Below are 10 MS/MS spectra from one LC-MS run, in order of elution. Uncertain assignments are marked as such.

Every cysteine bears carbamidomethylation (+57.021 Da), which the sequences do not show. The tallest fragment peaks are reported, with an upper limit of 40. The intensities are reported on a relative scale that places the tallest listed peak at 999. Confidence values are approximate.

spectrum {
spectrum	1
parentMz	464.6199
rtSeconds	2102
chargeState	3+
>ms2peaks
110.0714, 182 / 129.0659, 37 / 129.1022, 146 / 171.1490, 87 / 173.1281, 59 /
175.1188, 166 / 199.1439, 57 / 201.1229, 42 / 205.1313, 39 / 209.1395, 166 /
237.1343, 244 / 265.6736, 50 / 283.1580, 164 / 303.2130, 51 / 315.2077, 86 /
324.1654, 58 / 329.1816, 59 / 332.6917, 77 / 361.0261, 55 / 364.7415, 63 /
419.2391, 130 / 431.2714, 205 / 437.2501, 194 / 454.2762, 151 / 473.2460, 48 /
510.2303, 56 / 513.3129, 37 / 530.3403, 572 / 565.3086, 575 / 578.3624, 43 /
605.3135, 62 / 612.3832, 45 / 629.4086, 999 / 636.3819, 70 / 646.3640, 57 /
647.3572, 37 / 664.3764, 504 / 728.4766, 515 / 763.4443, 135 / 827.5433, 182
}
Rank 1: HVSIQVVVVQKR
Certainty: 0.99
Close rivals: none found
Elemental formula: C62H110N20O16
Protein's organism: Homo sapiens
Neutral mass: 1390.838 Da
Assignments:
m/z 175.1188: y1
m/z 303.2130: y2
m/z 431.2714: y3
m/z 530.3403: y4
m/z 265.6736: y4²⁺
m/z 629.4086: y5
m/z 315.2077: y5²⁺
m/z 728.4766: y6
m/z 364.7415: y6²⁺
m/z 827.5433: y7
m/z 578.3624: y10²⁺
m/z 237.1343: b2
m/z 324.1654: b3
m/z 437.2501: b4
m/z 565.3086: b5
m/z 283.1580: b5²⁺
m/z 664.3764: b6
m/z 332.6917: b6²⁺
m/z 763.4443: b7
m/z 513.3129: y4-NH3
m/z 612.3832: y5-NH3
m/z 419.2391: b4-H2O
m/z 646.3640: b6-H2O
m/z 209.1395: a2
m/z 636.3819: a6
m/z 171.1490: int VV-CO
m/z 173.1281: int SI-CO
m/z 199.1439: int VV
m/z 201.1229: int SI
m/z 329.1816: int SIQ
m/z 110.0714: immonium H

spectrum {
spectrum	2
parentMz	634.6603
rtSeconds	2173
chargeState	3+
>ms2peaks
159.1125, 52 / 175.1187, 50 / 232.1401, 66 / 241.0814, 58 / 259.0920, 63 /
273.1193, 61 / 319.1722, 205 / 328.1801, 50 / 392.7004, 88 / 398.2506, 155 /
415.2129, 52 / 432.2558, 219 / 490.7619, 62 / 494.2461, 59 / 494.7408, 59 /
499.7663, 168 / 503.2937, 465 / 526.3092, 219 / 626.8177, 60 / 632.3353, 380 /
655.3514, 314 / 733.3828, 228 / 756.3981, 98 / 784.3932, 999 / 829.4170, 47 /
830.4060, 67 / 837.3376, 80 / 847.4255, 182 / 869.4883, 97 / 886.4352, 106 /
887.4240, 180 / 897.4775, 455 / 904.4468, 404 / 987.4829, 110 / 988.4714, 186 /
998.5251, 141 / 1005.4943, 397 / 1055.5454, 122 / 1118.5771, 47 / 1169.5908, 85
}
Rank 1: RQIQEEITGNTEALSGR
Certainty: 0.99
Close rivals: none found
Elemental formula: C77H132N26O30
Protein's organism: Homo sapiens
Neutral mass: 1900.959 Da
Assignments:
m/z 175.1187: y1
m/z 232.1401: y2
m/z 319.1722: y3
m/z 432.2558: y4
m/z 503.2937: y5
m/z 632.3353: y6
m/z 733.3828: y7
m/z 847.4255: y8
m/z 904.4468: y9
m/z 1005.4943: y10
m/z 1118.5771: y11
m/z 398.2506: b3
m/z 526.3092: b4
m/z 655.3514: b5
m/z 328.1801: b5²⁺
m/z 784.3932: b6
m/z 392.7004: b6²⁺
m/z 897.4775: b7
m/z 998.5251: b8
m/z 499.7663: b8²⁺
m/z 1055.5454: b9
m/z 1169.5908: b10
m/z 829.4170: y8-H2O
m/z 830.4060: y8-NH3
m/z 415.2129: y8-H2O²⁺
m/z 886.4352: y9-H2O
m/z 887.4240: y9-NH3
m/z 987.4829: y10-H2O
m/z 988.4714: y10-NH3
m/z 494.2461: y10-H2O²⁺
m/z 494.7408: y10-NH3²⁺
m/z 490.7619: b8-H2O²⁺
m/z 626.8177: b11-H2O²⁺
m/z 756.3981: a6
m/z 869.4883: a7
m/z 241.0814: int EE-H2O
m/z 259.0920: int EE
m/z 273.1193: int TGN

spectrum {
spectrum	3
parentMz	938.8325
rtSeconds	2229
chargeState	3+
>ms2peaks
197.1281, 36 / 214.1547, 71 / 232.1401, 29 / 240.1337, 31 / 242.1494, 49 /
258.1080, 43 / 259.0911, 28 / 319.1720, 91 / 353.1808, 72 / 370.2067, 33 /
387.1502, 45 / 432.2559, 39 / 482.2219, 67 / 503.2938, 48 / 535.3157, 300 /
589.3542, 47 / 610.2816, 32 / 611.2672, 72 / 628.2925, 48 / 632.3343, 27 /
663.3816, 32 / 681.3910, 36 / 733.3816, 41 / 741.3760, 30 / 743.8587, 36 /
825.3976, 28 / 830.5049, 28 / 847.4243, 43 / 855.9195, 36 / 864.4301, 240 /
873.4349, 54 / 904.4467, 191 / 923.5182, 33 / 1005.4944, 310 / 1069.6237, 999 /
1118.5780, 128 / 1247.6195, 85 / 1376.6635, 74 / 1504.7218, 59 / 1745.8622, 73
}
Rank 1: KREGILQSRQIQEEITGNTEALSGR as its M+1 isotope
Certainty: 0.85
Close rivals: none of these [0.15]
Elemental formula: C116H201N39O42
Protein's organism: Homo sapiens
Neutral mass: 2813.476 Da (M+1 peak)
Assignments:
m/z 232.1401: y2
m/z 319.1720: y3
m/z 432.2559: y4
m/z 503.2938: y5
m/z 632.3343: y6
m/z 733.3816: y7
m/z 847.4243: y8
m/z 904.4467: y9
m/z 1005.4944: y10
m/z 1118.5780: y11
m/z 1247.6195: y12
m/z 1376.6635: y13
m/z 1504.7218: y14
m/z 1745.8622: y16
m/z 873.4349: y16²⁺
m/z 743.8587: y14-H2O²⁺
m/z 864.4301: y16-H2O²⁺
m/z 214.1547: int LQ-CO
m/z 242.1494: int LQ
m/z 258.1080: int QE
m/z 259.0911: int EE
m/z 370.2067: int QIQ
m/z 387.1502: int QEE

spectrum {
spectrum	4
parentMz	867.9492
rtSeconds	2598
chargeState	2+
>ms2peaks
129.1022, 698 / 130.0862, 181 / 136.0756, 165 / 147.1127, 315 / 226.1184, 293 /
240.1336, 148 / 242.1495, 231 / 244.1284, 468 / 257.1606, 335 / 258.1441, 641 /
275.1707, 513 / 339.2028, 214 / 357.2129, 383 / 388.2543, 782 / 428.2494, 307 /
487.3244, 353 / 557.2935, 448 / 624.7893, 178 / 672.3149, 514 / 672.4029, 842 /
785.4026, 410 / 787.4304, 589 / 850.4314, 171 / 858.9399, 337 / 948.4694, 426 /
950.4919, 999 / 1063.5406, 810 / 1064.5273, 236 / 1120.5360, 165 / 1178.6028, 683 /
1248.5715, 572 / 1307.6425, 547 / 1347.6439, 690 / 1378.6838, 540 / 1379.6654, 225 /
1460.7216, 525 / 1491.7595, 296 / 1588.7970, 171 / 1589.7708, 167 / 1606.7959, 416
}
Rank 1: KDLAEDLYDGQVLQK
Certainty: 0.99
Close rivals: none found
Elemental formula: C76H123N19O27
Protein's organism: Homo sapiens
Neutral mass: 1733.884 Da
Assignments:
m/z 147.1127: y1
m/z 275.1707: y2
m/z 388.2543: y3
m/z 487.3244: y4
m/z 672.4029: y6
m/z 787.4304: y7
m/z 950.4919: y8
m/z 1178.6028: y10
m/z 1307.6425: y11
m/z 1378.6838: y12
m/z 1491.7595: y13
m/z 1606.7959: y14
m/z 244.1284: b2
m/z 357.2129: b3
m/z 428.2494: b4
m/z 557.2935: b5
m/z 672.3149: b6
m/z 785.4026: b7
m/z 948.4694: b8
m/z 1248.5715: b11
m/z 624.7893: b11²⁺
m/z 1347.6439: b12
m/z 1460.7216: b13
m/z 1588.7970: b14
m/z 129.1022: y1-H2O
m/z 130.0862: y1-NH3
m/z 257.1606: y2-H2O
m/z 258.1441: y2-NH3
m/z 1589.7708: y14-NH3
m/z 226.1184: b2-H2O
m/z 339.2028: b3-H2O
m/z 858.9399: p-H2O²⁺
m/z 242.1495: int LQ
m/z 136.0756: immonium Y

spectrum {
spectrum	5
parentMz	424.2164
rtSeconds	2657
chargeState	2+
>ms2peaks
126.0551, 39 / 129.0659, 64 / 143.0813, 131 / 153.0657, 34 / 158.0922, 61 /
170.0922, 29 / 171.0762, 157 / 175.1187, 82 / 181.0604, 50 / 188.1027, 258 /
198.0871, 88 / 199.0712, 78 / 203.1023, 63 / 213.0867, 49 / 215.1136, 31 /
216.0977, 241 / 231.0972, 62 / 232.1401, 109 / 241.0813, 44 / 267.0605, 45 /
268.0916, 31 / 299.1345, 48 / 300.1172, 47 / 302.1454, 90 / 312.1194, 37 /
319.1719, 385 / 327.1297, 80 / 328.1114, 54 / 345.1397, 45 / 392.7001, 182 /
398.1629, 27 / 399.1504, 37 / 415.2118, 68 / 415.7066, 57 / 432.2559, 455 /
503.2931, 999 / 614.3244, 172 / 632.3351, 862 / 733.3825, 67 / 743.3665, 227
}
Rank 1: NTEALSGR
Certainty: 0.99
Close rivals: none found
Elemental formula: C33H58N12O14
Protein's organism: Homo sapiens
Neutral mass: 846.418 Da
Assignments:
m/z 175.1187: y1
m/z 232.1401: y2
m/z 319.1719: y3
m/z 432.2559: y4
m/z 503.2931: y5
m/z 632.3351: y6
m/z 733.3825: y7
m/z 216.0977: b2
m/z 345.1397: b3
m/z 158.0922: y1-NH3
m/z 215.1136: y2-NH3
m/z 302.1454: y3-NH3
m/z 614.3244: y6-H2O
m/z 198.0871: b2-H2O
m/z 199.0712: b2-NH3
m/z 327.1297: b3-H2O
m/z 328.1114: b3-NH3
m/z 398.1629: b4-H2O
m/z 399.1504: b4-NH3
m/z 188.1027: a2
m/z 415.2118: p-H2O²⁺
m/z 415.7066: p-NH3²⁺
m/z 203.1023: int TE-CO
m/z 213.0867: int TE-H2O
m/z 231.0972: int TE

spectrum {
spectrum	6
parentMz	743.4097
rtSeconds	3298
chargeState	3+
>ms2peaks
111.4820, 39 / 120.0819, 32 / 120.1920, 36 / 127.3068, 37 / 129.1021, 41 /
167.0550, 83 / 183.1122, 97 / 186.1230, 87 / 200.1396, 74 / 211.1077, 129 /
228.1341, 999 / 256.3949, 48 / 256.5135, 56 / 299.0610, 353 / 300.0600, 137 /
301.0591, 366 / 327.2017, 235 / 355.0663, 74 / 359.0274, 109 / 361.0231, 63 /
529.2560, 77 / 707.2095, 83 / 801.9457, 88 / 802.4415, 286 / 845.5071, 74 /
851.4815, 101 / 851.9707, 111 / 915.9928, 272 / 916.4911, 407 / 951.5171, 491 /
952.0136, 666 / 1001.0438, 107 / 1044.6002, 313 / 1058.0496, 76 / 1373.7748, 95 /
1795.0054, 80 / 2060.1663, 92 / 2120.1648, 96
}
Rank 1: LNVAEVTQSEIAQKQ[Deamidated]KLQTV
Certainty: 0.45
Close rivals: LNVAEVTQSEIAQKQKLQ[Deamidated]TV [0.40]; none of these [0.15]
Positional isomers that this scan does not fully resolve.
Protein's organism: Homo sapiens
Neutral mass: 2227.207 Da
Assignments (best match):
m/z 845.5071: y7
m/z 1044.6002: y9
m/z 1373.7748: y12
m/z 801.9457: y14²⁺
m/z 851.4815: y15²⁺
m/z 915.9928: y16²⁺
m/z 951.5171: y17²⁺
m/z 1001.0438: y18²⁺
m/z 1058.0496: y19²⁺
m/z 228.1341: b2
m/z 327.2017: b3
m/z 211.1077: b2-NH3
m/z 200.1396: a2
m/z 916.4911: y16²⁺ 13C
m/z 952.0136: y17²⁺ 13C

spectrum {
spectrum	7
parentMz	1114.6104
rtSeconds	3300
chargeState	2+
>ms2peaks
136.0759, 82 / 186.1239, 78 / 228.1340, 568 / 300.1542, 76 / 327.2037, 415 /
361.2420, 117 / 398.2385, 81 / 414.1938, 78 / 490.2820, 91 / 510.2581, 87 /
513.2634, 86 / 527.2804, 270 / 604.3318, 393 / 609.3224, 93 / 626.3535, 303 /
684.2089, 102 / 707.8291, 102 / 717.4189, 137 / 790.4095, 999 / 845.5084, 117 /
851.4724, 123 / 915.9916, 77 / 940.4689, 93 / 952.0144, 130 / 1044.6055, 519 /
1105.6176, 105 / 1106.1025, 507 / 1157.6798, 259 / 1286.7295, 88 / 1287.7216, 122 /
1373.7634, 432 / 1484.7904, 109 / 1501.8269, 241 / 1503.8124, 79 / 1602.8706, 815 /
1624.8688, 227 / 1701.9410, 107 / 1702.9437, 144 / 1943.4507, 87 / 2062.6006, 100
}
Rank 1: LNVAEVTQSEIAQKQ[Deamidated]KLQTV
Certainty: 0.50
Close rivals: LNVAEVTQSEIAQKQKLQ[Deamidated]TV [0.45]
Positional isomers that this scan does not fully resolve.
Protein's organism: Homo sapiens
Neutral mass: 2227.206 Da
Assignments (best match):
m/z 717.4189: y6
m/z 845.5084: y7
m/z 1044.6055: y9
m/z 1157.6798: y10
m/z 1286.7295: y11
m/z 1373.7634: y12
m/z 1501.8269: y13
m/z 1602.8706: y14
m/z 1701.9410: y15
m/z 851.4724: y15²⁺
m/z 915.9916: y16²⁺
m/z 228.1340: b2
m/z 327.2037: b3
m/z 398.2385: b4
m/z 527.2804: b5
m/z 626.3535: b6
m/z 1484.7904: y13-NH3
m/z 510.2581: b5-NH3
m/z 609.3224: b6-NH3
m/z 1105.6176: p-H2O²⁺
m/z 1106.1025: p-NH3²⁺
m/z 300.1542: int VAE
m/z 1287.7216: y11 13C
m/z 1702.9437: y15 13C

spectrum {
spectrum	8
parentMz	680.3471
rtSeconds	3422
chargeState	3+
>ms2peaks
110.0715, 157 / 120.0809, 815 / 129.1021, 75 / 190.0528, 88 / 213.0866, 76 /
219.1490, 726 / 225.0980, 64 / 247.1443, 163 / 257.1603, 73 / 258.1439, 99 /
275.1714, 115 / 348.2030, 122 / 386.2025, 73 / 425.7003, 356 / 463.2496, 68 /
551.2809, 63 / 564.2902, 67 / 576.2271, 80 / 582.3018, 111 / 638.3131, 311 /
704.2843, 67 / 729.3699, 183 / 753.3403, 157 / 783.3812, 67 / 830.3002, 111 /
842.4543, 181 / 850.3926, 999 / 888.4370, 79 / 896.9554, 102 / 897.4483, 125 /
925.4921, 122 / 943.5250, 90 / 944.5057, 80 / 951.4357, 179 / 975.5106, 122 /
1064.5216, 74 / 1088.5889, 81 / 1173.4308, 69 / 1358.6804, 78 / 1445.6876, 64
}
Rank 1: FVPLHSFFLTPDSFEQK
Certainty: 0.99
Close rivals: none found
Elemental formula: C99H139N21O26
Protein's organism: Homo sapiens
Neutral mass: 2038.019 Da
Assignments:
m/z 275.1714: y2
m/z 551.2809: y4
m/z 638.3131: y5
m/z 753.3403: y6
m/z 850.3926: y7
m/z 425.7003: y7²⁺
m/z 951.4357: y8
m/z 1064.5216: y9
m/z 1445.6876: y12
m/z 896.9554: y15²⁺
m/z 247.1443: b2
m/z 975.5106: b8
m/z 1088.5889: b9
m/z 129.1021: y1-H2O
m/z 257.1603: y2-H2O
m/z 258.1439: y2-NH3
m/z 386.2025: y3-H2O
m/z 888.4370: y15-NH3²⁺
m/z 219.1490: a2
m/z 213.0866: int PD
m/z 225.0980: int HS
m/z 348.2030: int PLH
m/z 576.2271: int PDSFE
m/z 582.3018: int PLHSF
m/z 704.2843: int PDSFEQ
m/z 729.3699: int PLHSFF
m/z 110.0715: immonium H
m/z 120.0809: immonium F

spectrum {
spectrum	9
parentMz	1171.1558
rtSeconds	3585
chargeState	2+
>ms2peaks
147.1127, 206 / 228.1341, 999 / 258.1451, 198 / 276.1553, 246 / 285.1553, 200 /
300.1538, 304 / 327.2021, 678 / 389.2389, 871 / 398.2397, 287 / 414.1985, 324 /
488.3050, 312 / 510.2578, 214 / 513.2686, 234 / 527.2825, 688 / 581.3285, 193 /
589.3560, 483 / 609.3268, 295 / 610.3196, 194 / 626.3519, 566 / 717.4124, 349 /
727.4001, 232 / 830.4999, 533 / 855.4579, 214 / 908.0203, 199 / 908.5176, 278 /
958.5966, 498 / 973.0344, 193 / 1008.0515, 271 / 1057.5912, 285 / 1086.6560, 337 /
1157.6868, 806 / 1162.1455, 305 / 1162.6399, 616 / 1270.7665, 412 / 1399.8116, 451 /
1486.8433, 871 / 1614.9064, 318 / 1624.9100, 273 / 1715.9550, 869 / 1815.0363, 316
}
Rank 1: LNVAEVTQSEIAQKQKLQ[Deamidated]TVL
Certainty: 0.75
Close rivals: LNVAEVTQSEIAQKQ[Deamidated]KLQTVL [0.25]
Positional isomers that this scan does not fully resolve.
Protein's organism: Homo sapiens
Neutral mass: 2340.297 Da
Assignments (best match):
m/z 830.4999: y7
m/z 958.5966: y8
m/z 1086.6560: y9
m/z 1157.6868: y10
m/z 1270.7665: y11
m/z 1399.8116: y12
m/z 1486.8433: y13
m/z 1614.9064: y14
m/z 1715.9550: y15
m/z 1815.0363: y16
m/z 908.0203: y16²⁺
m/z 1008.0515: y18²⁺
m/z 1057.5912: y19²⁺
m/z 228.1341: b2
m/z 327.2021: b3
m/z 398.2397: b4
m/z 527.2825: b5
m/z 626.3519: b6
m/z 727.4001: b7
m/z 855.4579: b8
m/z 510.2578: b5-NH3
m/z 609.3268: b6-NH3
m/z 1162.1455: p-H2O²⁺
m/z 1162.6399: p-NH3²⁺
m/z 285.1553: int NVA
m/z 300.1538: int VAE
m/z 414.1985: int NVAE
m/z 908.5176: y16²⁺ 13C

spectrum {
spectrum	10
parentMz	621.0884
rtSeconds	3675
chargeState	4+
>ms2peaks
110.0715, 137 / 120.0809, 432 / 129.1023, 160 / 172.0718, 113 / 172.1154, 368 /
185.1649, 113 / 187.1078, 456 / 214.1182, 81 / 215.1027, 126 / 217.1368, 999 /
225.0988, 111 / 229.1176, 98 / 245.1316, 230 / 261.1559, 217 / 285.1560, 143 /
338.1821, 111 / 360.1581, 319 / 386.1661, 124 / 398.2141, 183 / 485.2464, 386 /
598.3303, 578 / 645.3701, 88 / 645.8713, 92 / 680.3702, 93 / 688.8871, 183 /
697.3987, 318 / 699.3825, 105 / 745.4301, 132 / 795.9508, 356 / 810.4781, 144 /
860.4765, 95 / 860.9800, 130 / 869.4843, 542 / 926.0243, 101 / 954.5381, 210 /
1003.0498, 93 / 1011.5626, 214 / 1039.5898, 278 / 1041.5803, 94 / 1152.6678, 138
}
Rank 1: MLDVNGLFTLSHITQLVLSHNK as its M+1 isotope
Certainty: 0.90
Close rivals: none found
Elemental formula: C111H182N30O32S
Protein's organism: Homo sapiens
Neutral mass: 2480.324 Da (M+1 peak)
Assignments:
m/z 261.1559: y2
m/z 398.2141: y3
m/z 485.2464: y4
m/z 598.3303: y5
m/z 697.3987: y6
m/z 810.4781: y7
m/z 1039.5898: y9
m/z 1152.6678: y10
m/z 645.3701: y11²⁺
m/z 688.8871: y12²⁺
m/z 745.4301: y13²⁺
m/z 795.9508: y14²⁺
m/z 869.4843: y15²⁺
m/z 926.0243: y16²⁺
m/z 954.5381: y17²⁺
m/z 1011.5626: y18²⁺
m/z 245.1316: b2
m/z 360.1581: b3
m/z 129.1023: y1-H2O
m/z 680.3702: y6-NH3
m/z 860.4765: y15-H2O²⁺
m/z 860.9800: y15-NH3²⁺
m/z 1003.0498: y18-NH3²⁺
m/z 217.1368: a2
m/z 172.0718: int NG
m/z 187.1078: int DV-CO
m/z 214.1182: int VN
m/z 215.1027: int DV
m/z 225.0988: int SH
m/z 229.1176: int LD
m/z 285.1560: int NGL
m/z 338.1821: int LSH
m/z 386.1661: int DVNG
m/z 110.0715: immonium H
m/z 120.0809: immonium F
m/z 645.8713: y11²⁺ 13C

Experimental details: Species: Homo sapiens. Peptide fragmentation: HCD.